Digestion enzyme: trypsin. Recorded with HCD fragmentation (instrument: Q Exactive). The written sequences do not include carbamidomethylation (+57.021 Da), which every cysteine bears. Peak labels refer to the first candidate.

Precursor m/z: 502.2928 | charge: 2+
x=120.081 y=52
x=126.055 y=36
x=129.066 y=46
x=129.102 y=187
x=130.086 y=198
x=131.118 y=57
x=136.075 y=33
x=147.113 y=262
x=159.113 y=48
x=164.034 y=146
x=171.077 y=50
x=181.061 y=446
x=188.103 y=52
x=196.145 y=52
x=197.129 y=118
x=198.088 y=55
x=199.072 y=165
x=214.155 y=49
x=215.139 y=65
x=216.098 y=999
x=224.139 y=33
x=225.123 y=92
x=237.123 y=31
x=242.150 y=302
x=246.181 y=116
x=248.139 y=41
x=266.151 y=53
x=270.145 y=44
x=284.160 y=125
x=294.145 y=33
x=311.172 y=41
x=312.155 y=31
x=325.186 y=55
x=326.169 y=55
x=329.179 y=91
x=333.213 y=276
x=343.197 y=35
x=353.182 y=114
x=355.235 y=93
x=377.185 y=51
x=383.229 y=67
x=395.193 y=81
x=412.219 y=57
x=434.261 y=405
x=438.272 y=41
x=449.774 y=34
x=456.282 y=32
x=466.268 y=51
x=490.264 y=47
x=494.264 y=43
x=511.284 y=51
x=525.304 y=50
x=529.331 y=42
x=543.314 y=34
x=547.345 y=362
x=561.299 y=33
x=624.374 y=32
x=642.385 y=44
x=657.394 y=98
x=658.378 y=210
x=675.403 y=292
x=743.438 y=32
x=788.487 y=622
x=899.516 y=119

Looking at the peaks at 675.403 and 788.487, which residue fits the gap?
Subtraction gives 113.084, which matches the residue mass of leucine or isoleucine (L/I) (113.084).

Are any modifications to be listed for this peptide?
No.

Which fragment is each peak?
m/z 147.11: y1
m/z 246.18: y2
m/z 333.21: y3
m/z 434.26: y4
m/z 547.35: y5
m/z 675.40: y6
m/z 788.49: y7
m/z 216.10: b2
m/z 329.18: b3
m/z 129.10: y1-H2O
m/z 130.09: y1-NH3
m/z 529.33: y5-H2O
m/z 657.39: y6-H2O
m/z 658.38: y6-NH3
m/z 899.52: y8-NH3
m/z 449.77: y8-H2O 2+
m/z 198.09: b2-H2O
m/z 199.07: b2-NH3
m/z 311.17: b3-H2O
m/z 312.16: b3-NH3
m/z 188.10: a2
m/z 197.13: LT-H2O internal
m/z 214.16: QL-CO internal
m/z 215.14: LT internal
m/z 242.15: QL internal
m/z 325.19: QLT-H2O internal
m/z 343.20: QLT internal
m/z 355.24: LQL internal
m/z 456.28: LQLT internal

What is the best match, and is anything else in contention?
{"SQLQLTSVK": "99%"}

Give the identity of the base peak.
That's b2 at m/z 216.098, in other words the first 2 residues (SQ), charge 1+.

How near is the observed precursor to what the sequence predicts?
Calculated m/z: 502.2928; error: +0.1 ppm.

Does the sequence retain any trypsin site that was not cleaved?
None were missed.